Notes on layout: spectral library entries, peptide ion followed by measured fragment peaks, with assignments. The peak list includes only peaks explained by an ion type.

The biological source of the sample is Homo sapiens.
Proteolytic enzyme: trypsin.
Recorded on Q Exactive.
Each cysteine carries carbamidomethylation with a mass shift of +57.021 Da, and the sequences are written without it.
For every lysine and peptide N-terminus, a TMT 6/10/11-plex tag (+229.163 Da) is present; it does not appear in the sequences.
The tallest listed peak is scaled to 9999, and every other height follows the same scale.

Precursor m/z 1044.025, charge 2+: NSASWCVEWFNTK
120.08(624) <immonium F>
133.04(490) <immonium C(cam)>
159.09(2419) <immonium W>
230.17(9999) <intact tag>
232.11(720) <int(CV-CO)>
260.11(563) <int(CV)>
316.22(1546) <a1+>
344.21(3012) <b1+>
347.12(388) <int(WC)>
376.28(2203) <y1+>
389.15(569) <int(CVE)>
403.25(2015) <a2+>
431.25(3789) <b2+>
474.29(1777) <a3+>
477.32(1770) <y2+>
502.28(3298) <b3+>
561.32(996) <a4+>
571.31(617) <b4-H2O+>
589.32(3955) <b4+>
591.37(1148) <y3+>
738.44(664) <y4+>
747.40(1592) <a5+>
757.38(886) <b5-H2O+>
775.40(1028) <b5+>
907.43(1237) <a6+>
924.52(608) <y5+>
935.43(1586) <b6+>
1034.50(736) <b7+>
1163.54(947) <b8+>
Assignment confidence: confident, 99%